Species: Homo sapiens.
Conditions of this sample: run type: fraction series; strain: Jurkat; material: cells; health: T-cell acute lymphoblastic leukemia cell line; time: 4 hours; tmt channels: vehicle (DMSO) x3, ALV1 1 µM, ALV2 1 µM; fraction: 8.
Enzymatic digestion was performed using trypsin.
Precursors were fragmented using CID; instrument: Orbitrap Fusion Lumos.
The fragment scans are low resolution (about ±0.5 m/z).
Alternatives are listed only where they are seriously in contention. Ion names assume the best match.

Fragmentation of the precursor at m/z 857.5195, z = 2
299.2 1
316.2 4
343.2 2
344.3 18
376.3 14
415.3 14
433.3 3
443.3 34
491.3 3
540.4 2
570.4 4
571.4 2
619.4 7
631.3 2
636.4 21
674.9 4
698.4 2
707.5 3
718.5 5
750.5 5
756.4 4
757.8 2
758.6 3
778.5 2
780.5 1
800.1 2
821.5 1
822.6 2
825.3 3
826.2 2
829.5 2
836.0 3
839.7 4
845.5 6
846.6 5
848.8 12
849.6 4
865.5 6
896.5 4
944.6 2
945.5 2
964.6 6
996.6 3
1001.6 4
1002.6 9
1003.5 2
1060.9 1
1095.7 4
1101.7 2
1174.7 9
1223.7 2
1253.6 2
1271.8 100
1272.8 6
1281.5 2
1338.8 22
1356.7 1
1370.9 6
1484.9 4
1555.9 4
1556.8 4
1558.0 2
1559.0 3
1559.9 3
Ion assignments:
| m/z | ion |
|---|---|
| 376.3 | y1 |
| 491.3 | y2 |
| 718.5 | y4 |
| 865.5 | y5 |
| 433.3 | y5++ |
| 964.6 | y6 |
| 1174.7 | y8 |
| 1271.8 | y9 |
| 636.4 | y9++ |
| 1370.9 | y10 |
| 344.3 | b1 |
| 443.3 | b2 |
| 540.4 | b3 |
| 750.5 | b5 |
| 996.6 | b7 |
| 1095.7 | b8 |
| 1223.7 | b9 |
| 1338.8 | b10 |
| 316.2 | a1 |
| 415.3 | a2 |
| 848.8 | precursor-H2O++ |
| 1272.8 | y9 13C |
Top hit: [TMT6plex]-NVPPIVFVQDK[TMT6plex]
Conf.: very strong, 99%
Close rivals: none found
Modified residues: a TMT 6/10/11-plex tag on the N-terminus and a TMT 6/10/11-plex tag on K11
Formula: C75[13C]8H134N16[15N]2O20
Monoisotopic mass: 1713.0231 Da
Error: +0.8 ppm
Matched intensity: 71%
Backbone bonds with an ion: 9 of 10
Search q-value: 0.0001
Protein: Putative ribosome-binding factor A, mitochondrial (RBFA, Q8N0V3)
Protein positions: 175-185
Species: Homo sapiens